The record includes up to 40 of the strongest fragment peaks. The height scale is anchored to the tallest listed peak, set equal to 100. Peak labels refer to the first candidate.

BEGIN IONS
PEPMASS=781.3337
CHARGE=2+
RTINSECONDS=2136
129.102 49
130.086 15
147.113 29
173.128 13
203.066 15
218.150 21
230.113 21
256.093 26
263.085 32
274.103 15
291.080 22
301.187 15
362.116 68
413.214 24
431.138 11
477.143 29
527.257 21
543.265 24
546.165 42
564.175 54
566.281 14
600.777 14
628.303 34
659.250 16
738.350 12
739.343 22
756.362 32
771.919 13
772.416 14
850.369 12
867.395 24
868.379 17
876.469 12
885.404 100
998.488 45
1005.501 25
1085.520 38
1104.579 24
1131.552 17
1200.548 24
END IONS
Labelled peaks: [(129.102, "y1-H2O"), (130.086, "y1-NH3"), (147.113, "y1"), (203.066, "int DS"), (230.113, "int QT"), (256.093, "int ADS-H2O"), (263.085, "a2"), (274.103, "int ADS"), (291.080, "b2"), (362.116, "b3"), (413.214, "y3"), (477.143, "b4"), (527.257, "y4"), (543.265, "y9²⁺"), (546.165, "b5-H2O"), (564.175, "b5"), (600.777, "y10²⁺"), (628.303, "y5"), (659.250, "b6-H2O"), (738.350, "y6-H2O"), (739.343, "y6-NH3"), (756.362, "y6"), (867.395, "y7-H2O"), (868.379, "y7-NH3"), (885.404, "y7"), (998.488, "y8"), (1085.520, "y9"), (1200.548, "y10")]
Candidate peptides:
1. C[Pyro-carbamidomethyl]FADSLEQTNHEK (prob. 75%)

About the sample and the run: The analysed material came from Homo sapiens. Recorded for this sample: material: right atrium biopsy; clinical group: mitral valve regurgitation; fraction: 7. Protease used: trypsin. Instrument: Q Exactive, HCD.